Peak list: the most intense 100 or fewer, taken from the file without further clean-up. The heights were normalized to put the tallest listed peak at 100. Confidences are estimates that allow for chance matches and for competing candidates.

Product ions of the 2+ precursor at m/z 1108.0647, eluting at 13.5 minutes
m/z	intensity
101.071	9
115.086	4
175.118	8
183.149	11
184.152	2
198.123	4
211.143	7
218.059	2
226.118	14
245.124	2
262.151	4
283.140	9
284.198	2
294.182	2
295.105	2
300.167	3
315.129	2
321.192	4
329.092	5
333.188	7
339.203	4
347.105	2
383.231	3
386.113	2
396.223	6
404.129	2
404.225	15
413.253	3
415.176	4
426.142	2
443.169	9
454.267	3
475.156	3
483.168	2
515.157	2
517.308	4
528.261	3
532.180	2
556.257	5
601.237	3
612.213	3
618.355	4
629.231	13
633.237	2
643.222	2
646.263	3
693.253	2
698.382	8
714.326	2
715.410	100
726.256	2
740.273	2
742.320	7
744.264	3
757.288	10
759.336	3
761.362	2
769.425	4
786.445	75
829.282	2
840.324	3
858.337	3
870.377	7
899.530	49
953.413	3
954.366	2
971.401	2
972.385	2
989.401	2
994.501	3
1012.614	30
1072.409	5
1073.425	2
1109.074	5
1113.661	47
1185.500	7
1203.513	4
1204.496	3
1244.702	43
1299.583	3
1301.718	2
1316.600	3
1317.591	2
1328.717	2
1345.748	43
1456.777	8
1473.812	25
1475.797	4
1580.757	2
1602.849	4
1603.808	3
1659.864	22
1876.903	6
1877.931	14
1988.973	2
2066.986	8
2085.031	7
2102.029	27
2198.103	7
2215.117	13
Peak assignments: imm(Q) (101.07), y1 (175.12), a2 (183.15), a2 isotope (184.15), internal PQ-CO (198.12), b2 (211.14), internal GC(+57.02) (218.06), internal PQ (226.12), y2-NH3 (245.12), y2 (262.15), internal PQG (283.14), internal GEQ (315.13), b3-H2O (321.19), y3 (333.19), b3 (339.20), internal LAPT (383.23), b4 (396.22), y4 (404.23), internal PQGC(+57.02) (443.17), internal PTLAA (454.27), y5 (517.31), a5 (528.26), b5 (556.26), y6 (618.36), internal PQGC(+57.02)GE (629.23), y7-NH3 (698.38), a7 (714.33), y7 (715.41), b7 (742.32), y8-NH3 (769.43), y8 (786.45), b8 (870.38), y9 (899.53), b9-H2O (953.41), y10 (1012.61), y11 (1113.66), b11-H2O (1185.50), b11 (1203.51), y12 (1244.70), b12 (1316.60), y13-NH3 (1328.72), y13 (1345.75), y14-NH3 (1456.78), y14 (1473.81), y15 (1602.85), y16 (1659.86), y20 (2102.03), precursor (2215.12)
Best hit: LPQGC(+57.02)GEQTMTLLAPTLAASR
Estimated probability: 99%
Chemical formula: C93H159N27O31S2
Error: +0.5 ppm
Bond coverage: 20 of 20
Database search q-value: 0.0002
Observed mass: 2214.115 Da

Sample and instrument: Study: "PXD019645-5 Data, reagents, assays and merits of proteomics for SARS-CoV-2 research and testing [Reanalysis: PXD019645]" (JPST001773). Enzymatic digestion was performed using trypsin. The instrument in this experiment was Orbitrap Fusion Lumos.